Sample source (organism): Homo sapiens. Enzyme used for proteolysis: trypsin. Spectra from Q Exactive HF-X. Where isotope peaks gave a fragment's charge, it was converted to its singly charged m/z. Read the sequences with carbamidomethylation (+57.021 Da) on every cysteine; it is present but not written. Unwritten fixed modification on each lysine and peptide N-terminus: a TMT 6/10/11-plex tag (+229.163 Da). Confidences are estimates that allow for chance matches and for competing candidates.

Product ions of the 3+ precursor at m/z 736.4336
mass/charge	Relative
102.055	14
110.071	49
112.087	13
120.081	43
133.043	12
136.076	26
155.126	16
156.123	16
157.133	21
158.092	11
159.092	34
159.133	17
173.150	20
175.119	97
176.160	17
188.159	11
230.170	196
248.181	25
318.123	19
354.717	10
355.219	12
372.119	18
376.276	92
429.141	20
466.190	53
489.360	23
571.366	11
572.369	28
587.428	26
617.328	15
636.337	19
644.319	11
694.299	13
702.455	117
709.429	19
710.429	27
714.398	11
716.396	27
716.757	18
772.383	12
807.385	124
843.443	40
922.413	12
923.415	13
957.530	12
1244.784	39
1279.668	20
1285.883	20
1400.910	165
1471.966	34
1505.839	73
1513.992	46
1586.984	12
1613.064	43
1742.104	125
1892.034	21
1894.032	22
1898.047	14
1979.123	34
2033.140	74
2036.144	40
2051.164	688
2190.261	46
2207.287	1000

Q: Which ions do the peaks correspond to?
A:
  175.119 y1
  466.190 y3
  694.299 y5
  807.385 y6
  922.413 y7
  1279.668 y8
  1505.839 y10
  587.428 b1
  702.455 b2
  1285.883 b5
  1400.910 b6
  1513.992 b7
  1613.064 b8
  1742.104 b9
  158.092 y1-NH3
  318.123 y2-NH3
  2207.287 prec
  102.055 immonium E
  112.087 immonium R-NH3
  133.043 immonium C(cam)
  230.170 whole tag
  923.415 y7 13C

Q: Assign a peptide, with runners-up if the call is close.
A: KDILKDLVEMCR 99%

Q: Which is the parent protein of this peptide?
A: Vacuolar protein sorting-associated protein 35 (VPS35, Q96QK1), residues 127 to 138.

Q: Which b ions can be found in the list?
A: b1, b2, b5, b6, b7, b8 and b9.

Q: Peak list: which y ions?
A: y1, y3, y5, y6, y7, y8 and y10.